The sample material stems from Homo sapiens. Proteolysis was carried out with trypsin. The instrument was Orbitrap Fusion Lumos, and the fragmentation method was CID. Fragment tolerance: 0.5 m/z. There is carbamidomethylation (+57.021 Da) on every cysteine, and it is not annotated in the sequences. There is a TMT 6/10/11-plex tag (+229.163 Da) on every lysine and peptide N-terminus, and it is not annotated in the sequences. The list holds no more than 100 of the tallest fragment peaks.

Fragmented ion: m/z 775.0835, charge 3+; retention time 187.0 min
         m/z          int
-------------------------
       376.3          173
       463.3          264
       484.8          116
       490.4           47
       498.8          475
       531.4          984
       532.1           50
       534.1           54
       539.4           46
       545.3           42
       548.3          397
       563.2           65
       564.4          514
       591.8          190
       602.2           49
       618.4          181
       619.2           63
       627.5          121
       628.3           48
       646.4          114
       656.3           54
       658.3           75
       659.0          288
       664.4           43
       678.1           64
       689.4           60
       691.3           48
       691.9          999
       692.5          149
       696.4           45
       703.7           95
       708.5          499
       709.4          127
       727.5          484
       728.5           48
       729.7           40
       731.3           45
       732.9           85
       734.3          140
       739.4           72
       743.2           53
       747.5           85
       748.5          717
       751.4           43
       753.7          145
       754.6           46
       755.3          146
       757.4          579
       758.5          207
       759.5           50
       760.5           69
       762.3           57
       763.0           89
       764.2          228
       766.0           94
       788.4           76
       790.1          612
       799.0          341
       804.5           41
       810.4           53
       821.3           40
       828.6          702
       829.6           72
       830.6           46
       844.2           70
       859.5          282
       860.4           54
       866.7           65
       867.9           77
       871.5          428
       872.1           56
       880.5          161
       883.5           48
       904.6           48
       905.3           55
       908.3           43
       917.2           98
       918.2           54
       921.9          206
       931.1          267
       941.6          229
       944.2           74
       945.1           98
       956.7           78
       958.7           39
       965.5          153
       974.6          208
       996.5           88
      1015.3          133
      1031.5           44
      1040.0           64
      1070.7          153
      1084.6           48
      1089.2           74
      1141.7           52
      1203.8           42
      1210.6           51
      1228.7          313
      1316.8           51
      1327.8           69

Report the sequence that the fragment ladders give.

With a charge of 3+, the precursor at m/z 775.0835 amounts to 2322.229 Da as a neutral molecule.

y series read C-terminus first; origin at water plus a proton (19.018):
y1 376.3: +357.3 = K(+229.16)
y2 463.3: +87.0 = S
y3 564.4: +101.1 = T
y4 727.5: +163.1 = Y
y5 828.6: +101.1 = T
y6 941.6: +113.0 = L/I
y7 1070.7: +129.1 = E
y8 1141.7: +71.0 = A
y9 1228.7: +87.0 = S
y10 1327.8: +99.1 = V
From the last y ion up to MH+: 995.4 = a stretch of undetermined residues

b series, read from the N-terminus, starting from a proton (1.007):
b? 689.4: +688.4 = a stretch of undetermined residues
b? 788.4: +99.0 = V
b? 859.5: +71.1 = A
b? 996.5: +137.0 = H

Reading, N- to C-terminus: <688.4>VAHVSAELTYTSK (unresolved stretches are given as masses). Any L could be I.

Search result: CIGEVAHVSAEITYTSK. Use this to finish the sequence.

[TMT6plex]-C[Carbamidomethyl]IGE accounts for the 688.4 gap (calc. 688.342).
Calculated mass 2322.230 Da; observed 2322.229 Da.

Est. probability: 99%
Annotated peaks: {"376.3": "y1", "463.3": "y2", "564.4": "y3", "727.5": "y4", "828.6": "y5", "941.6": "y6", "1070.7": "y7", "1141.7": "y8", "1228.7": "y9", "1327.8": "y10", "664.4": "y10++", "732.9": "y11++", "689.4": "b4", "788.4": "b5", "859.5": "b6", "996.5": "b7", "498.8": "b7++", "548.3": "b8++", "591.8": "b9++", "627.5": "b10++", "691.9": "b11++", "748.5": "b12++", "799.0": "b13++", "880.5": "b14++", "931.1": "b15++", "974.6": "b16++", "618.4": "b10-H2O++", "790.1": "b13-H2O++", "871.5": "b14-H2O++", "965.5": "b16-H2O++", "728.5": "y4 iso1", "829.6": "y5 iso1", "860.4": "b6 iso1"}